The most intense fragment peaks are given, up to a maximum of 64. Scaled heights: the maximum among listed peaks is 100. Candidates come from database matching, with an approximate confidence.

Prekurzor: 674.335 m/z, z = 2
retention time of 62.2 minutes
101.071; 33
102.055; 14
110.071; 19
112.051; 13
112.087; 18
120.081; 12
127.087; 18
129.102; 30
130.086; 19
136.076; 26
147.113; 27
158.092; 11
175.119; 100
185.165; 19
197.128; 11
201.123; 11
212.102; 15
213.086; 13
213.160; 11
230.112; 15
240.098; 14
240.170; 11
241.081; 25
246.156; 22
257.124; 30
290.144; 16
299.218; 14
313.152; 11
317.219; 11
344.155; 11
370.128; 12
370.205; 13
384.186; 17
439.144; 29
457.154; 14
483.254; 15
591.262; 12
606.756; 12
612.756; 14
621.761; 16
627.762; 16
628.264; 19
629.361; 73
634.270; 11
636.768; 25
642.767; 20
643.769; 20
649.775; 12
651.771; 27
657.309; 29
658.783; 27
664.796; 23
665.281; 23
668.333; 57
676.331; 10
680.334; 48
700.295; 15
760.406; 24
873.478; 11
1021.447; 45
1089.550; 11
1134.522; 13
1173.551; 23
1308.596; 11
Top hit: (+57.02)-RLPEDLYNDR [strong]
Mods: carbamidomethylation on the N-terminus | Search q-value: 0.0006 | Source protein: Cytochrome b-c1 complex subunit 7 (Uqcrb, Q9D855) | Location: 50-59 | Organism: Mus musculus
Fragment ions: 175.119 -> y1; 290.144 -> y2; 680.334 -> y5; 1021.447 -> y8; 1134.522 -> y9; 668.333 -> b5; 1173.551 -> b9; 158.092 -> y1-NH3; 299.218 -> a2; 102.055 -> immonium E; 112.087 -> immonium R-NH3; 136.076 -> immonium Y
Likely co-fragmented peptide: QEESLMPSQAVK (2+, m/z 673.83): 147.113 -> y1; 317.219 -> y3; 629.361 -> y6; 873.478 -> y8; 1089.550 -> y10

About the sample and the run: This sample is of Mus musculus origin. The sample: genotype: wild type. The peptides result from digestion with trypsin. The peptide ions were fragmented by HCD; the mass spectrometer was Q Exactive Plus.